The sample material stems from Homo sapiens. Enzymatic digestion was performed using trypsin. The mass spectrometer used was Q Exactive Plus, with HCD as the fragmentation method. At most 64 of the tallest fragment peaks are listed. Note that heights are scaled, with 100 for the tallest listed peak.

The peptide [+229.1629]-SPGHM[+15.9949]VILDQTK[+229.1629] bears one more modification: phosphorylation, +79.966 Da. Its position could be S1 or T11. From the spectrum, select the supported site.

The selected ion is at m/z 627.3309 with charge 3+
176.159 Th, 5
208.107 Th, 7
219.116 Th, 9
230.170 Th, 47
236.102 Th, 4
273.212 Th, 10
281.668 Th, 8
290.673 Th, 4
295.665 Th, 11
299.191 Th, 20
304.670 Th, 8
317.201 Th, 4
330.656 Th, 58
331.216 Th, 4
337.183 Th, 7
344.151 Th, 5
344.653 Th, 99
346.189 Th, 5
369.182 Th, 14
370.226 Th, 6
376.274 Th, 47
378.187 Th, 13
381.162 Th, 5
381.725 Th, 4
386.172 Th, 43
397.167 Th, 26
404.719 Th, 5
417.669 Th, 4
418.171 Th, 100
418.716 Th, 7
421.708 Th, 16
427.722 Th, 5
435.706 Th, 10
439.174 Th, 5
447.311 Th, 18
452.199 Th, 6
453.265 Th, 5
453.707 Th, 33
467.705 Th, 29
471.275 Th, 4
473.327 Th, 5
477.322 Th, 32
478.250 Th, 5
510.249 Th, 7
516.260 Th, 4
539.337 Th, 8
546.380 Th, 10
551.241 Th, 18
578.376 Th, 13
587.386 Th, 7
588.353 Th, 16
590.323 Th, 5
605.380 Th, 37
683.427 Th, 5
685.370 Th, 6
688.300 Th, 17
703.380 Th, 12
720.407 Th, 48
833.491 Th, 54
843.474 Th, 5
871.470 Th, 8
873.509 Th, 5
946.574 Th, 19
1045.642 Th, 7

ion(s): b4++ at 344.653, b5++ at 418.171 and y5+ at 833.491 | fits: S1 | does not fit: T11. The modification is assigned to S1: [+229.1629]-S[+79.9663]PGHM[+15.9949]VILDQTK[+229.1629].

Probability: 99%
Assignments:
y1+	376.274
y2+	477.322
y3+	605.380
y4+	720.407
y5+	833.491
y6+	946.574
y7+	1045.642
b1+	397.167
b3+	551.241
b4+	688.300
b4++	344.653
b5++	418.171
b6++	467.705
y3-NH3+	588.353
y4-NH3+	703.380
y10-NH3++	685.370
b3-H3PO4+	453.265
b4-H3PO4+	590.323
b4-H3PO4++	295.665
b5-H3PO4++	369.182
b6-H3PO4++	418.716
internal-PGHM[+15.9949]	439.174
tag ion	230.170